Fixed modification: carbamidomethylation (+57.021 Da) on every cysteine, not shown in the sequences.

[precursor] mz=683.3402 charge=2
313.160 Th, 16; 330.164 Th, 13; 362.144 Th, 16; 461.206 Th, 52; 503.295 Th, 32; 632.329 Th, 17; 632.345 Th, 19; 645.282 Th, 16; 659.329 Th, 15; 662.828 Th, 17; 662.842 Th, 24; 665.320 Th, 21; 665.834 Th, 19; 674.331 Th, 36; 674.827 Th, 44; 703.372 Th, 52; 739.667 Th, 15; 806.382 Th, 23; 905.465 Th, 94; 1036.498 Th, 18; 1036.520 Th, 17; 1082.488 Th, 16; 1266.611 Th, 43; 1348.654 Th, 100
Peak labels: 503.295 -> y4 | 632.329 -> y5 | 703.372 -> y6 | 905.465 -> y8 | 1036.520 -> y9 | 1266.611 -> y11 | 330.164 -> b3 | 461.206 -> b4 | 645.282 -> b6-H2O | 674.331 -> p-H2O^2 | 674.827 -> p-NH3^2
Candidate peptides:
1) VTEMTTAELQSR [almost certain, 99%]
Modified residues: none; Calculated monoisotopic mass: 1364.6606 Da; Matched intensity: 56%; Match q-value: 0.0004; Precursor neutral mass: 1364.666 Da

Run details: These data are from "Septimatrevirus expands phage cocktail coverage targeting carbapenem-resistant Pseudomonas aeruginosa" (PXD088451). Protease: trypsin. Instrument for these spectra: timsTOF HT.